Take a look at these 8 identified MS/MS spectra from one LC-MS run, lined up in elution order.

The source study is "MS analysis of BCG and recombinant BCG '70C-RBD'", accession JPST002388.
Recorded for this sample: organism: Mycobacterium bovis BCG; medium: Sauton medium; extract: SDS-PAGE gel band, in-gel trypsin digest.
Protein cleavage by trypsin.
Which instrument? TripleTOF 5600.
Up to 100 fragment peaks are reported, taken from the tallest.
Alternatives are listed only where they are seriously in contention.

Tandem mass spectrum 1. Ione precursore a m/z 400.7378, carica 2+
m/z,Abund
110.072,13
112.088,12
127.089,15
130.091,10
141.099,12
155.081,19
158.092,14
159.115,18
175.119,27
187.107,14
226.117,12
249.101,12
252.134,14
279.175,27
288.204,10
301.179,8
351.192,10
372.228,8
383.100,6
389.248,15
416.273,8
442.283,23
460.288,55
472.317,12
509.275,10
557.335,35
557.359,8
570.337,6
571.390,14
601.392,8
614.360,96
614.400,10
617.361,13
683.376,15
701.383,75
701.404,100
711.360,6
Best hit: VSGPATLR - highly likely, 90%
PTMs: none | Neutral mass: 799.461 Da
Fragment ions: {"y1+": 175.119, "y2+": 288.204, "y3+": 389.248, "y4+": 460.288, "y5+": 557.335, "y5++": 279.175, "y6+": 614.360, "y7+": 701.404, "b2+": 187.107, "y1-NH3+": 158.092, "y3-NH3+": 372.228, "y4-H2O+": 442.283, "y7-H2O+": 683.376, "b3-H2O+": 226.117, "a2+": 159.115, "internal-GP": 155.081, "imm(R-NH3)": 112.088}

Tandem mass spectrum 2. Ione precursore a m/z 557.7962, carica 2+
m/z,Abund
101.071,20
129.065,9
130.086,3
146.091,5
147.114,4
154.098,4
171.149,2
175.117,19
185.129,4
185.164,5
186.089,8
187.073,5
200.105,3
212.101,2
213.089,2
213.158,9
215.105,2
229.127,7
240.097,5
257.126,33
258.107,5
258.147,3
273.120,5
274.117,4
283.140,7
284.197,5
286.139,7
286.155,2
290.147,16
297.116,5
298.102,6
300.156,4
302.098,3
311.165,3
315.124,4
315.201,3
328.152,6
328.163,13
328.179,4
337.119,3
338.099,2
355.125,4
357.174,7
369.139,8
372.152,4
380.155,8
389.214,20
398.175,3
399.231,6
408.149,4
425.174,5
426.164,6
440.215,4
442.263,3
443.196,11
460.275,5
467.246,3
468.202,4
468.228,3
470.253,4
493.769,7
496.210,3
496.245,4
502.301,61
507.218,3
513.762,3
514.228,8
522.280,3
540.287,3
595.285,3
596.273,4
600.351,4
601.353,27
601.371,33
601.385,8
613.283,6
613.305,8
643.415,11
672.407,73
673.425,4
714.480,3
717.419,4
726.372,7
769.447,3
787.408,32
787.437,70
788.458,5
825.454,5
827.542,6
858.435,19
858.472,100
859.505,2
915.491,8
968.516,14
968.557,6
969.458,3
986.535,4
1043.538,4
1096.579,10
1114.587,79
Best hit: AGQADAVLVDR - almost certain, 99%
PTMs: none | Neutral mass: 1113.578 Da
Fragment ions: {"y1+": 175.117, "y2+": 290.147, "y3+": 389.214, "y4+": 502.301, "y5+": 601.371, "y6+": 672.407, "y7+": 787.437, "y8+": 858.472, "y9+": 986.535, "y9++": 493.769, "y10+": 1043.538, "y10++": 522.280, "b2+": 129.065, "b3+": 257.126, "b4+": 328.163, "b5+": 443.196, "b6+": 514.228, "b8+": 726.372, "b9+": 825.454, "y2-NH3+": 273.120, "y9-H2O+": 968.516, "y10-NH3++": 513.762, "b3-NH3+": 240.097, "b5-H2O+": 425.174, "b5-NH3+": 426.164, "b6-H2O+": 496.210, "b7-H2O+": 595.285, "b7-NH3+": 596.273, "a2+": 101.071, "a3+": 229.127, "precursor+": 1114.587, "internal-VL-CO": 185.164, "internal-GQ": 186.089, "internal-AD": 187.073, "internal-QA": 200.105, "internal-VL": 213.158, "internal-VD": 215.105, "internal-AVL": 284.197, "internal-DAV": 286.139, "internal-GQAD": 372.152}

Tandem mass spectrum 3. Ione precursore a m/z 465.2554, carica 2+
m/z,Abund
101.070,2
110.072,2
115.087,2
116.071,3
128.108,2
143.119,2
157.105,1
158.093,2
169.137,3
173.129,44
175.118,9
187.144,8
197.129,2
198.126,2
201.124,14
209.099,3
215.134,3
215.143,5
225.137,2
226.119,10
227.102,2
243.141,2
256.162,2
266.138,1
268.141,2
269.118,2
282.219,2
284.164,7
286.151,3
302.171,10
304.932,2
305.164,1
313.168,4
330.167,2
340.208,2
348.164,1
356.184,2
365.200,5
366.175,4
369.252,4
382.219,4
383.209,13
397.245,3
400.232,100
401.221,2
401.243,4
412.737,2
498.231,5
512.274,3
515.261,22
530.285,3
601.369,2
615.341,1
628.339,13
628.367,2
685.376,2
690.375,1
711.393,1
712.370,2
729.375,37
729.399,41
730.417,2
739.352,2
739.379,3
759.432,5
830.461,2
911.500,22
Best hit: SLTLDPQR - almost certain, 99%
PTMs: none | Neutral mass: 928.496 Da
Fragment ions: {"y1+": 175.118, "y3+": 400.232, "y4+": 515.261, "y5+": 628.339, "y6+": 729.399, "y6++": 365.200, "b2+": 201.124, "b3+": 302.171, "b5+": 530.285, "y1-NH3+": 158.093, "y2-NH3+": 286.151, "y3-H2O+": 382.219, "y3-NH3+": 383.209, "y4-NH3+": 498.231, "y6-H2O+": 711.393, "y6-NH3+": 712.370, "y7-H2O++": 412.737, "b3-H2O+": 284.164, "b4-H2O+": 397.245, "b5-H2O+": 512.274, "a2+": 173.129, "internal-PQ-CO": 198.126, "internal-PQ": 226.119, "internal-TLD": 330.167, "imm(Q)": 101.070}

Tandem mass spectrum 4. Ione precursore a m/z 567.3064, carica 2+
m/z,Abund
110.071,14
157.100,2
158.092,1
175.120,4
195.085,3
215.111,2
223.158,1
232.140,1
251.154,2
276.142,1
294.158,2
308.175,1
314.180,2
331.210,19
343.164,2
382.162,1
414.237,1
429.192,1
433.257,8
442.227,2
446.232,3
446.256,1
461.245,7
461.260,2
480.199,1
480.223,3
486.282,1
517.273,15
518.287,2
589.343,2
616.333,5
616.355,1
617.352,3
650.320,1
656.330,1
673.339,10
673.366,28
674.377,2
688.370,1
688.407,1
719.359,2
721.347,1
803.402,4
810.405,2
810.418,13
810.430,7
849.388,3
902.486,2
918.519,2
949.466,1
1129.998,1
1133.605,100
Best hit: [Gln->pyro-Glu]-QVIHGVADVGR - almost certain, 99%
PTMs: cyclisation to pyroglutamate on the N-terminus | Neutral mass: 1132.598 Da
Fragment ions: {"y1+": 175.120, "y2+": 232.140, "y3+": 331.210, "y4+": 446.232, "y5+": 517.273, "y6+": 616.333, "y7+": 673.366, "y8+": 810.418, "b4+": 461.245, "b6+": 617.352, "b7+": 688.370, "b8+": 803.402, "b9+": 902.486, "y1-NH3+": 158.092, "y2-NH3+": 215.111, "y3-NH3+": 314.180, "y7-NH3+": 656.330, "a4+": 433.257, "a6+": 589.343, "precursor+": 1133.605, "internal-HG": 195.085, "internal-HGV": 294.158, "internal-GVAD": 343.164, "imm(H)": 110.071}

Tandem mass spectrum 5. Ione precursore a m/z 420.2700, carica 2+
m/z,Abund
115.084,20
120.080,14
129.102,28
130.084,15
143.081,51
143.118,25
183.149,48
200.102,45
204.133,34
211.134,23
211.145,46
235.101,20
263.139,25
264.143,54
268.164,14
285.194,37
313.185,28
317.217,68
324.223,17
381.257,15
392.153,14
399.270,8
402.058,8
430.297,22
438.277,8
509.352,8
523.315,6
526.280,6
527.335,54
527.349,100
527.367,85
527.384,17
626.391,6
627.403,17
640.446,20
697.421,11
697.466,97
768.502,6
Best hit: AAGIPILGK - almost certain, 99%
PTMs: none | Neutral mass: 838.525 Da
Fragment ions: {"y2+": 204.133, "y3+": 317.217, "y4+": 430.297, "y5+": 527.349, "y6+": 640.446, "y7+": 697.466, "y8+": 768.502, "b2+": 143.081, "b3+": 200.102, "b4+": 313.185, "b6+": 523.315, "y1-H2O+": 129.102, "y1-NH3+": 130.084, "a2+": 115.084, "internal-GIP": 268.164}

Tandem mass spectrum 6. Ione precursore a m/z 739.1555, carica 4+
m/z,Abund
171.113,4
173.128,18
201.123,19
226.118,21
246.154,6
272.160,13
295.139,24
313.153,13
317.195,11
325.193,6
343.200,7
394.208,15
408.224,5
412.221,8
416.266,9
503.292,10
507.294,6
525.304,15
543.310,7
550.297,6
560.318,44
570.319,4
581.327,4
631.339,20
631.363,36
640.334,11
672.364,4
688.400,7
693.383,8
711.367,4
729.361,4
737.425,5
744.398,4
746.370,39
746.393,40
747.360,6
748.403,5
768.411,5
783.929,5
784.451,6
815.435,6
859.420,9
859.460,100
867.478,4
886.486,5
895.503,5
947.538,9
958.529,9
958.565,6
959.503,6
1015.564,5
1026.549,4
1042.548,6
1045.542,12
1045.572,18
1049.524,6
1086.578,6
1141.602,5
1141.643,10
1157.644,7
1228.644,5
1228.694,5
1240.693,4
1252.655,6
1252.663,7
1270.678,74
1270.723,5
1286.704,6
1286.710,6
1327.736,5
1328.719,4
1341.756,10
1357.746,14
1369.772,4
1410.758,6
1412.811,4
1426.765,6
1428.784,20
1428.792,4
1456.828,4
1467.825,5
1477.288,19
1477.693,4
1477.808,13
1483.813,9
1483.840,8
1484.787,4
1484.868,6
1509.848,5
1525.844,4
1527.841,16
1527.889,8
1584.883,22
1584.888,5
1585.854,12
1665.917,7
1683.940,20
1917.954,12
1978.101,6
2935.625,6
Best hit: TVAATVFTRPEIAAVGVPQSVIDAGSVAAR - almost certain, 99%
PTMs: none | Neutral mass: 2952.593 Da
Fragment ions: {"y2+": 246.154, "y3+": 317.195, "y4+": 416.266, "y5+": 503.292, "y6+": 560.318, "y7+": 631.363, "y8+": 746.370, "y9+": 859.460, "y10+": 958.529, "y11+": 1045.572, "y13+": 1270.678, "y15+": 1426.765, "y16+": 1525.844, "y27++": 1341.756, "b2+": 201.123, "b3+": 272.160, "b4+": 343.200, "b6+": 543.310, "b9+": 947.538, "b12+": 1286.710, "b13+": 1357.746, "b14+": 1428.784, "b15+": 1527.841, "b16+": 1584.883, "b17+": 1683.940, "y8-NH3+": 729.361, "y13-H2O+": 1252.663, "b4-H2O+": 325.193, "b6-H2O+": 525.304, "b7-H2O+": 672.364, "b14-H2O+": 1410.758, "b15-H2O+": 1509.848, "b16-H2O++": 783.929, "b17-H2O+": 1665.917, "b20-H2O+": 1978.101, "a2+": 173.128, "internal-VA": 171.113, "internal-PQ": 226.118, "internal-PQS-H2O": 295.139, "internal-PQS": 313.153, "internal-VPQS": 412.221, "internal-PEIAAV": 581.327, "internal-PQSVID": 640.334}

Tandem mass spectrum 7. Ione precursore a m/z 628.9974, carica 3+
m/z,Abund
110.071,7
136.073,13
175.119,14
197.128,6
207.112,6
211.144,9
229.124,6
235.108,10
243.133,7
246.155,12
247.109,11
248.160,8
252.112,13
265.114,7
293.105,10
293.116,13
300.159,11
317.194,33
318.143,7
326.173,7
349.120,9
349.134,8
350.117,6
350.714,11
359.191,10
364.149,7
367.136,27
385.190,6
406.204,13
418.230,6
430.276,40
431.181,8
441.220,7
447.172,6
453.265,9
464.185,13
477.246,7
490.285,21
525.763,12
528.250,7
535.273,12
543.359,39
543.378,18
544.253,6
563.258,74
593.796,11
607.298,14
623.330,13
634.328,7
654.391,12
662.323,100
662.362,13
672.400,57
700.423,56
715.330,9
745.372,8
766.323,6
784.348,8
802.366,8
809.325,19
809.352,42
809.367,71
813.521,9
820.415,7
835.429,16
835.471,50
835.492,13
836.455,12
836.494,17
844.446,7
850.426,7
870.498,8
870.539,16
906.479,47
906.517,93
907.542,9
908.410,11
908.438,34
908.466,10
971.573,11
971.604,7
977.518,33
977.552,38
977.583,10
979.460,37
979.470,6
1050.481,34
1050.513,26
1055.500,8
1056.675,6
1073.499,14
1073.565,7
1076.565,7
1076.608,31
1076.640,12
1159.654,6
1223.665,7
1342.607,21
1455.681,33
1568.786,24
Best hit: HNDPVVM[Oxidation]VAAYELLAAR - highly likely, 90%
PTMs: oxidation on M7 | Neutral mass: 1883.970 Da
Fragment ions: {"y1+": 175.119, "y2+": 246.155, "y3+": 317.194, "y4+": 430.276, "y5+": 543.359, "y6+": 672.400, "y7+": 835.471, "y7++": 418.230, "y8+": 906.517, "y9+": 977.552, "y10+": 1076.608, "y11+": 1223.665, "b2+": 252.112, "b3+": 367.136, "b4+": 464.185, "b5+": 563.258, "b6+": 662.323, "b7+": 809.367, "b8+": 908.438, "b9+": 979.470, "b10+": 1050.513, "b10++": 525.763, "b11++": 607.298, "b12+": 1342.607, "b13+": 1455.681, "b14+": 1568.786, "b15++": 820.415, "y6-H2O+": 654.391, "y11-CH4SO+": 1159.654, "b3-H2O+": 349.120, "a6+": 634.328, "internal-PV": 197.128, "internal-AY-CO": 207.112, "internal-AY": 235.108, "internal-EL": 243.133, "internal-VM[Oxidation]": 247.109, "internal-YE": 293.116, "internal-AYE": 364.149, "imm(H)": 110.071, "imm(Y)": 136.073}

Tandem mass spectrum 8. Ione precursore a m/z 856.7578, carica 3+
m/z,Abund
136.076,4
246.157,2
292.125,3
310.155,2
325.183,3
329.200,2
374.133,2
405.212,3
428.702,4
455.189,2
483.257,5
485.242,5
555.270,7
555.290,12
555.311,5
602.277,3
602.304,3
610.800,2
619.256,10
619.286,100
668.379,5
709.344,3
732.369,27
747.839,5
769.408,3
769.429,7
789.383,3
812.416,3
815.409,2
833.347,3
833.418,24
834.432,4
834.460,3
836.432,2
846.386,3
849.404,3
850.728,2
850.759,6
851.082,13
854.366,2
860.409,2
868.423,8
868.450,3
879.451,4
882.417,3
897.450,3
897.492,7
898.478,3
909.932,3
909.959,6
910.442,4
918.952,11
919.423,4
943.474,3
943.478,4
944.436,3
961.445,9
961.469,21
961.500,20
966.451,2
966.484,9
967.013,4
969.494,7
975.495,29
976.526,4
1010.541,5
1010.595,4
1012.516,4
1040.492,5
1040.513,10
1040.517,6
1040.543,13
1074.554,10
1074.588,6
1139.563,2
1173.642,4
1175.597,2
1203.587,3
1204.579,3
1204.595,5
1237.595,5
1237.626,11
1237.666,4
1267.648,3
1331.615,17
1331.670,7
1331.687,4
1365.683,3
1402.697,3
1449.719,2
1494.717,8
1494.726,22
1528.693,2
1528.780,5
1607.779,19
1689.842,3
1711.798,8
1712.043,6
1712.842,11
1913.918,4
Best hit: AGRPTPEM[Oxidation]LAYQYLQTLPEM[Oxidation]AR - almost certain, 99%
PTMs: oxidation on M8 and oxidation on M20 | Neutral mass: 2567.252 Da
Fragment ions: {"y2+": 246.157, "y5+": 619.286, "y6+": 732.369, "y7+": 833.418, "y8+": 961.469, "y9+": 1074.554, "y10+": 1237.626, "y11+": 1365.683, "y14+": 1712.842, "b8++": 428.702, "b9+": 969.494, "b9++": 485.242, "b10+": 1040.517, "b11+": 1203.587, "b11++": 602.304, "b12+": 1331.615, "b13+": 1494.717, "b14+": 1607.779, "b15++": 868.423, "b16++": 918.952, "b17++": 975.495, "y5-CH4SO+": 555.290, "y7-H2O+": 815.409, "y8-H2O+": 943.474, "y8-NH3+": 944.436, "y10-NH3++": 610.800, "b10-CH4SO+": 976.526, "b12-CH4SO+": 1267.648, "b16-H2O++": 909.959, "b16-NH3++": 910.442, "b17-H2O++": 966.484, "a10+": 1012.516, "precursor-H2O+++": 850.759, "precursor-NH3+++": 851.082, "internal-QYL": 405.212, "internal-YQY": 455.189, "imm(Y)": 136.076}